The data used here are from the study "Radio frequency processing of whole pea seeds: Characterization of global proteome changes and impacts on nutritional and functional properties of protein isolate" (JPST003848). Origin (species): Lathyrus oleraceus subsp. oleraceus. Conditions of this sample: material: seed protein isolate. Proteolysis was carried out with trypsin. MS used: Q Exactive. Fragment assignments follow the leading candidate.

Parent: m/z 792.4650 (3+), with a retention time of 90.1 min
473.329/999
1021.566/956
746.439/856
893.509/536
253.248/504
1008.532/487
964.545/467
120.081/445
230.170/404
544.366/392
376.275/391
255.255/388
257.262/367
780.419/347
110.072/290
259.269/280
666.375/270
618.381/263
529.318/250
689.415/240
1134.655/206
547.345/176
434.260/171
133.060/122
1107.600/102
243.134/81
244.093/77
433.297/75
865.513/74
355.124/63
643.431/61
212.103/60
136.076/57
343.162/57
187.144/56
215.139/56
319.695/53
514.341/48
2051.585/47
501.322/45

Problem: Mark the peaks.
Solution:
  120.081 imm. F
  215.139 internal-LE-CO
  230.170 intact tag
  243.134 internal-LE
  244.093 internal-DQ
  343.162 internal-DQV
  376.275 y1
  434.260 b2
  473.329 y2
  544.366 y3
  547.345 b3
  618.381 b4
  643.431 y4
  689.415 b5
  746.439 b6
  865.513 a7
  893.509 b7
  964.545 b8
  1021.566 b9
  1134.655 b10

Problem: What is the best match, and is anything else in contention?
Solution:
- [TMT6plex]-GFIAAGFAGIILEDQVAPK[TMT6plex] (confidence 99%)

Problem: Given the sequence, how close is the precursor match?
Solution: Referenced to the computed m/z of 792.4628, the error is +2.8 ppm.

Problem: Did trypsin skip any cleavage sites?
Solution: It has none.

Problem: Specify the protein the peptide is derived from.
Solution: Isocitrate lyase (KIW84_036285, A0A9D4Y472, Pisum sativum), residues 109 to 127.